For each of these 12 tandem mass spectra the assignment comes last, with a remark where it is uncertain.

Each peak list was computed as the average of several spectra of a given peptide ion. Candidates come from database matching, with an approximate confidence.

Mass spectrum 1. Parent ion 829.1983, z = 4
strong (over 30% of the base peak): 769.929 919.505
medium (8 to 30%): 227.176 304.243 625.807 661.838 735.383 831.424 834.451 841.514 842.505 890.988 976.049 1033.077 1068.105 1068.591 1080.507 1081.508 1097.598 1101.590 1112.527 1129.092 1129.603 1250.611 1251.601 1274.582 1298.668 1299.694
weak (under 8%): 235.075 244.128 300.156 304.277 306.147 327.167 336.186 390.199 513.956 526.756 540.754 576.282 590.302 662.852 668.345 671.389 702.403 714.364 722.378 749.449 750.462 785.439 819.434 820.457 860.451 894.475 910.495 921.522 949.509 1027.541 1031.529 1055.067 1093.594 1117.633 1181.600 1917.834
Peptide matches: {"SM[+15.9949]VDQFDKLVALLGIEPLLDRLPGSLSGGEK": 0.70, "SM[+15.9949]VN[+0.9840]QFDKLVALLGIEPLLDRLPGSLSGGEK": 0.20}
Peak identities, taking the likeliest candidate:
| m/z | ion |
|---|---|
| 227.176 | int LL |
| 235.075 | b2 |
| 244.128 | int DK |
| 300.156 | int GIE |
| 306.147 | a3 |
| 390.199 | y4 |
| 540.754 | b9^2 |
| 590.302 | y6 |
| 625.807 | b11^2 |
| 769.929 | y15^2 |
| 831.424 | y9 |
| 834.451 | y16^2 |
| 890.988 | y17^2 |
| 910.495 | y18-H2O^2 |
| 919.505 | y18^2 |
| 976.049 | y19^2 |
| 1068.105 | y21^2 |
| 1068.591 | y21^2 13C |
| 1080.507 | b9 |
| 1081.508 | b9 13C |
| 1117.633 | y22^2 |
| 1250.611 | b11 |
| 1251.601 | b11 13C |
| 1299.694 | b12-CH4SO |

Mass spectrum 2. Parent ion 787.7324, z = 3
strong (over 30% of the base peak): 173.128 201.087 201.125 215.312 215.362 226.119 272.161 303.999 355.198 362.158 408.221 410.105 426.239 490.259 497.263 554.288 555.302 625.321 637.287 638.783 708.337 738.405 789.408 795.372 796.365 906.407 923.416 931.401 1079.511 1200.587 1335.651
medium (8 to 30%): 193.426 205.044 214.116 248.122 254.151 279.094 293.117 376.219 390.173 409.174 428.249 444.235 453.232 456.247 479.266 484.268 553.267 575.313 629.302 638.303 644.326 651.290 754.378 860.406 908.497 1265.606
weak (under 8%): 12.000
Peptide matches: {"SLATAAGAVAGGVAGQGVQSAM[+15.9949]NKTQ": 0.90}
Peak identities:
| m/z | ion |
|---|---|
| 173.128 | a2 |
| 201.125 | b2 |
| 214.116 | int GGV |
| 248.122 | y2 |
| 254.151 | b3-H2O |
| 272.161 | b3 |
| 355.198 | b4-H2O |
| 376.219 | y3 |
| 426.239 | b5-H2O |
| 444.235 | b5 |
| 490.259 | y4 |
| 497.263 | b6-H2O |
| 554.288 | b7-H2O |
| 625.321 | b8-H2O |
| 637.287 | y5 |
| 644.326 | y6-CH4SO |
| 708.337 | y6 |
| 795.372 | y7 |
| 796.365 | y7 13C |
| 906.407 | y8-NH3 |
| 923.416 | y8 |
| 1079.511 | y10 |
| 1200.587 | y12-CH4SO |
| 1265.606 | b16-NH3 |
| 1335.651 | y13 |

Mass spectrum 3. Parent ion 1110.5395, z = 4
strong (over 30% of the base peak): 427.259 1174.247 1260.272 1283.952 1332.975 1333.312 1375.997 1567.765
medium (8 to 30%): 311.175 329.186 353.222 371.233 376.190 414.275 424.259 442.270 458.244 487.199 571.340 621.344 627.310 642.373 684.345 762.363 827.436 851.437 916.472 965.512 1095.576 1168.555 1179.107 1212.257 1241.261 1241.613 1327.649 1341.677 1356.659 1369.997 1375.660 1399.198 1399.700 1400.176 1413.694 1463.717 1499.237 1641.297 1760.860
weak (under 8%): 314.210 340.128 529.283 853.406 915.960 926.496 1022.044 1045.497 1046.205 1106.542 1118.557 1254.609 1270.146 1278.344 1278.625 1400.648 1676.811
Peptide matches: {"SLIGAFAGSN[+0.9840]PAAFHAEDGSGYQFLVEMLTDLNSRNPQVASR": 0.99}
Peak identities:
| m/z | ion |
|---|---|
| 314.210 | b3 |
| 329.186 | y6^2 |
| 353.222 | b4-H2O |
| 371.233 | b4 |
| 414.275 | a5 |
| 424.259 | b5-H2O |
| 442.270 | b5 |
| 621.344 | y11^2 |
| 642.373 | b7-H2O |
| 851.437 | y15^2 |
| 915.960 | y16^2 |
| 916.472 | y16^2 13C |
| 965.512 | y17^2 |
| 1022.044 | y18^2 |
| 1045.497 | y28^3 |
| 1095.576 | y19^2 |
| 1174.247 | y32^3 |
| 1241.613 | y34^3 |
| 1333.312 | y37^3 |
| 1341.677 | y24^2 |
| 1375.997 | y39^3 |
| 1399.198 | y25^2 |
| 1399.700 | y25^2 13C |
| 1413.694 | y40^3 |
| 1463.717 | y26^2 |
| 1499.237 | y27^2 |
| 1567.765 | y28^2 |
| 1641.297 | y29^2 |
| 1676.811 | y30^2 |
| 1760.860 | y32^2 |

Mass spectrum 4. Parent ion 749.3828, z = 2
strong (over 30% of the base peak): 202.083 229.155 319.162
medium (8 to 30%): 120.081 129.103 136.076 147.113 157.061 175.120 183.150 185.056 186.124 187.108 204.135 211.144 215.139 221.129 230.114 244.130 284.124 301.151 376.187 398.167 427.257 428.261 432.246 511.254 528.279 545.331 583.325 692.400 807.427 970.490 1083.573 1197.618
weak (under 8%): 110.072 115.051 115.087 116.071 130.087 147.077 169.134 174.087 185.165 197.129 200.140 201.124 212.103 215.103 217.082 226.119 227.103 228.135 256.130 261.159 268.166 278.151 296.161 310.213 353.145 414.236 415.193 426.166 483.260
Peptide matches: {"SNVNLYDFLLN[+0.9840]GK": 0.99}
Peak identities:
| m/z | ion |
|---|---|
| 120.081 | Imm-F |
| 129.103 | y1-H2O |
| 130.087 | y1-NH3 |
| 136.076 | Imm-Y |
| 147.113 | y1 |
| 174.087 | a2 |
| 185.056 | b2-NH3 |
| 186.124 | y2-H2O |
| 187.108 | y2-NH3 |
| 200.140 | int NL-CO |
| 202.083 | b2 |
| 204.135 | y2 |
| 228.135 | int NL |
| 261.159 | int FL |
| 284.124 | b3-NH3 |
| 301.151 | b3 |
| 319.162 | y3 |
| 376.187 | int DFL |
| 398.167 | b4-NH3 |
| 414.236 | y4-H2O |
| 415.193 | b4 |
| 426.166 | int YDF |
| 432.246 | y4 |
| 511.254 | b5-NH3 |
| 528.279 | b5 |
| 545.331 | y5 |
| 692.400 | y6 |
| 807.427 | y7 |
| 970.490 | y8 |
| 1083.573 | y9 |
| 1197.618 | y10 |

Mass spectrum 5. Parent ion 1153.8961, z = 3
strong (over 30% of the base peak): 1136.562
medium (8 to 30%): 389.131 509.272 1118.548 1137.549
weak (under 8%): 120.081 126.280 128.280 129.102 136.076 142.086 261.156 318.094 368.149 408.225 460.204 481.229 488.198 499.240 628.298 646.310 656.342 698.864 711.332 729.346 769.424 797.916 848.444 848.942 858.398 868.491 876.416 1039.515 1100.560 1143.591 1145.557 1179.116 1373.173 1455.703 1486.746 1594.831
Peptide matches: {"SDDAVGGNAM[+15.9949]AVASLEFITPTPFISDKYANSVR": 0.60, "something unlisted": 0.40}
Peak identities:
| m/z | ion |
|---|---|
| 120.081 | Imm-F |
| 136.076 | Imm-Y |
| 318.094 | b3 |
| 389.131 | b4 |
| 460.204 | a5 |
| 488.198 | b5 |
| 698.864 | y12^2 |
| 797.916 | y14^2 |
| 848.444 | y15^2 |
| 848.942 | y15^2 13C |
| 1039.515 | y9 |
| 1486.746 | y28^2 |
| 1594.831 | y14 |

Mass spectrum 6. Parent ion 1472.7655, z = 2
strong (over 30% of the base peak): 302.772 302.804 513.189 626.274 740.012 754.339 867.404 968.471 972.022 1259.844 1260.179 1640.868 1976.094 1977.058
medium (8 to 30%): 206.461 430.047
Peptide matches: {"SQHC[+57.0215]LQLTPILESLAAQYN[+0.9840]GQFILAK": 0.60, "something unlisted": 0.40}
Peak identities:
| m/z | ion |
|---|---|
| 513.189 | b4 |
| 626.274 | b5 |
| 754.339 | b6 |
| 867.404 | b7 |
| 968.471 | b8 |
| 1977.058 | y18 |

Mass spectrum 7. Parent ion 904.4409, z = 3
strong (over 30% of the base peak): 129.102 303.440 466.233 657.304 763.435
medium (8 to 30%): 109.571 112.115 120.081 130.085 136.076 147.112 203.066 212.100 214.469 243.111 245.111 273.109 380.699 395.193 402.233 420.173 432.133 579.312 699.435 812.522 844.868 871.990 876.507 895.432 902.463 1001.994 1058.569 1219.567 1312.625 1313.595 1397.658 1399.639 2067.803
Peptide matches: {"SDN[+0.9840]DYAQLVKDVNDEQLALIATM[+15.9949]K": 0.55, "SDNDYAQLVKDVN[+0.9840]DEQLALIATM[+15.9949]K": 0.30}
Peak identities, taking the likeliest candidate:
| m/z | ion |
|---|---|
| 129.102 | y1-H2O |
| 130.085 | y1-NH3 |
| 136.076 | Imm-Y |
| 147.112 | y1 |
| 203.066 | b2 |
| 395.193 | y3 |
| 402.233 | y4-CH4SO |
| 466.233 | y4 |
| 579.312 | y5 |
| 699.435 | y7-CH4SO |
| 763.435 | y7 |
| 812.522 | y8-CH4SO |
| 876.507 | y8 |
| 902.463 | y16^2 |
| 1058.569 | y19^2 |
| 1312.625 | y23^2 |

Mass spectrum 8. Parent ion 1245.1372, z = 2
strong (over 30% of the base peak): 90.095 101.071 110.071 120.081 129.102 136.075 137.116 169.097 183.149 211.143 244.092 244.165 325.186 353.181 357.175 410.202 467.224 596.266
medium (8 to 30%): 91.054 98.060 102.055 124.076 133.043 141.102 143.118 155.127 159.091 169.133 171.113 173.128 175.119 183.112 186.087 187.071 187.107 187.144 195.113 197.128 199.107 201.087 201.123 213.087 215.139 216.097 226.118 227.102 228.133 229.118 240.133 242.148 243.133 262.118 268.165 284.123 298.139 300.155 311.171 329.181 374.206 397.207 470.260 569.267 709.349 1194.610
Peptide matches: {"REPADEIAQALLNNTYTLFNVP": 0.60, "something unlisted": 0.40}
Peak identities:
| m/z | ion |
|---|---|
| 98.060 | y1-H2O |
| 101.071 | Imm-Q |
| 102.055 | Imm-E |
| 120.081 | Imm-F |
| 136.075 | Imm-Y |
| 197.128 | y2-H2O |
| 215.139 | y2 |
| 311.171 | y3-H2O |
| 329.181 | y3 |
| 569.267 | b5 |
| 1194.610 | b11 |

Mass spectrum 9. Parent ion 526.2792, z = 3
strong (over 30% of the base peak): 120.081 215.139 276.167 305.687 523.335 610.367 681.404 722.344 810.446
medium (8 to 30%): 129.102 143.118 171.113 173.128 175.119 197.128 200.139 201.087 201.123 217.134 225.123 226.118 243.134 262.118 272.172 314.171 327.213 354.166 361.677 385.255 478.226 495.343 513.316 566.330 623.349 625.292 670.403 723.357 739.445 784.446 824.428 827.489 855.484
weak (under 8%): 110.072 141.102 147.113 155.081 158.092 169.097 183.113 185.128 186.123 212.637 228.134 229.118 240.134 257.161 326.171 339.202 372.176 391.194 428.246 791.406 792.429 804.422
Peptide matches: {"RGIPVFNAPFSN[+0.9840]TR": 0.99}
Peak identities:
| m/z | ion |
|---|---|
| 120.081 | Imm-F |
| 158.092 | y1-NH3 |
| 175.119 | y1 |
| 212.637 | b4^2 |
| 276.167 | y2 |
| 327.213 | b3 |
| 361.677 | y6^2 |
| 391.194 | y3 |
| 428.246 | b8^2 |
| 478.226 | y4 |
| 495.343 | a5 |
| 523.335 | b5 |
| 625.292 | y5 |
| 670.403 | b6 |
| 722.344 | y6 |
| 723.357 | y6 13C |
| 784.446 | b7 |
| 827.489 | a8 |
| 855.484 | b8 |

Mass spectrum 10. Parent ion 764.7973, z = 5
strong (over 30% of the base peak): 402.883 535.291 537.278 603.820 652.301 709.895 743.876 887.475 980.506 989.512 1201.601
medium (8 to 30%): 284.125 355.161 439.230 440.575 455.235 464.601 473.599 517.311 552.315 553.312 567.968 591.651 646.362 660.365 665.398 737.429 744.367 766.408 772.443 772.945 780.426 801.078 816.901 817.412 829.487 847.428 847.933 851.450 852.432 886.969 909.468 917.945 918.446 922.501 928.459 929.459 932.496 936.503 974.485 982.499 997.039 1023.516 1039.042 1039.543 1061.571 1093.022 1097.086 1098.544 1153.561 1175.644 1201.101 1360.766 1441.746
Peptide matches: {"RRAEIVAGSEHIVPADAVIMAFGFRPHN[+0.9840]MEWLAK": 0.90}
Peak identities:
| m/z | ion |
|---|---|
| 284.125 | int PAD |
| 355.161 | int PADA |
| 402.883 | b11^3 |
| 440.575 | b12^3 |
| 473.599 | b13^3 |
| 517.311 | y4 |
| 535.291 | b10^2 |
| 567.968 | b16^3 |
| 591.651 | b17^3 |
| 603.820 | b11^2 |
| 646.362 | y5 |
| 660.365 | b12^2 |
| 709.895 | b13^2 |
| 743.876 | y12^2 |
| 744.367 | y12^2 13C |
| 817.412 | y13^2 |
| 851.450 | b16^2 |
| 886.969 | b17^2 |
| 918.446 | y15^2 |
| 922.501 | b9-H2O |
| 936.503 | b18^2 |
| 1201.601 | y21^2 |

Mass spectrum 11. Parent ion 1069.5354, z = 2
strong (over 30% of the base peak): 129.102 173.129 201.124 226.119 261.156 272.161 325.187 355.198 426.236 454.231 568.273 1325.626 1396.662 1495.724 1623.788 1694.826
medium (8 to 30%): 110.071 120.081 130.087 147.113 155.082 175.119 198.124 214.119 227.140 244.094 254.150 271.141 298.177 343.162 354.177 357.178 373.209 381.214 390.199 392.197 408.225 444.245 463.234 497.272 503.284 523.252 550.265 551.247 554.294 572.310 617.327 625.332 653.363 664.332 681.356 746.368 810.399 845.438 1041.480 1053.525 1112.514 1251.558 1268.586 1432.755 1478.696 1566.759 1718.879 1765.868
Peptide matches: {"SLATAAGAVAGGVAGQGVQSAMNK and a sodium ion in place of a proton (+21.982 Da), position not fixed by the fragments": 0.99}
Peak identities:
| m/z | ion |
|---|---|
| 173.129 | a2 |
| 201.124 | b2 |
| 214.119 | int GGV |
| 254.150 | b3-H2O |
| 271.141 | int AAGA |
| 272.161 | b3 |
| 355.198 | b4-H2O |
| 373.209 | b4 |
| 426.236 | b5-H2O |
| 444.245 | b5 |
| 497.272 | b6-H2O |
| 554.294 | b7-H2O |
| 572.310 | b7 |
| 625.332 | b8-H2O |
| 1041.480 | y10 |
| 1112.514 | y11 |
| 1325.626 | y14 |
| 1396.662 | y15 |
| 1478.696 | y16-NH3 |
| 1495.724 | y16 |
| 1566.759 | y17 |
| 1623.788 | y18 |
| 1694.826 | y19 |
| 1765.868 | y20 |

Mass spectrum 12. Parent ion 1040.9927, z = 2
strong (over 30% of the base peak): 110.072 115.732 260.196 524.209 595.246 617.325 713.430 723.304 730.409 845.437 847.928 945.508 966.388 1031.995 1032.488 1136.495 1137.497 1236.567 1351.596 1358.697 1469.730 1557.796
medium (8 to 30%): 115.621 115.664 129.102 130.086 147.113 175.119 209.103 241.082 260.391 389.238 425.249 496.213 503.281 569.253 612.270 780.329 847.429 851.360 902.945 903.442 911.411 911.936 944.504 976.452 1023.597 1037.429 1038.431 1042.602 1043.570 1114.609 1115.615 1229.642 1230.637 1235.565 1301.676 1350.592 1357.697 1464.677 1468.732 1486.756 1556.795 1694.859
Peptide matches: {"[+42.0106]-SEQHAQGADAVVDLN[+0.9840]NELK": 0.95}
Peak identities:
| m/z | ion |
|---|---|
| 110.072 | Imm-H |
| 129.102 | y1-H2O |
| 130.086 | y1-NH3 |
| 147.113 | y1 |
| 209.103 | int HA |
| 241.082 | b2-H2O |
| 260.196 | y2 |
| 389.238 | y3 |
| 496.213 | a4 |
| 503.281 | y4 |
| 524.209 | b4 |
| 595.246 | b5 |
| 723.304 | b6 |
| 780.329 | b7 |
| 847.928 | y16^2 |
| 851.360 | b8 |
| 902.945 | y17-H2O^2 |
| 903.442 | y17-NH3^2 |
| 911.411 | b17^2 |
| 911.936 | y17^2 |
| 945.508 | y8 |
| 966.388 | b9 |
| 976.452 | y18^2 |
| 1031.995 | precursor-H2O^2 |
| 1032.488 | precursor-NH3^2 |
| 1037.429 | b10 |
| 1038.431 | b10 13C |
| 1115.615 | y10 |
| 1136.495 | b11 |
| 1137.497 | b11 13C |
| 1230.637 | y11 |
| 1235.565 | b12 |
| 1301.676 | y12 |
| 1350.592 | b13 |
| 1351.596 | b13 13C |
| 1358.697 | y13 |
| 1468.732 | y14-H2O |
| 1469.730 | y14-NH3 |
| 1486.756 | y14 |
| 1557.796 | y15 |
| 1694.859 | y16 |

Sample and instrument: The origin of the sample is Escherichia coli. The fragments were produced by HCD.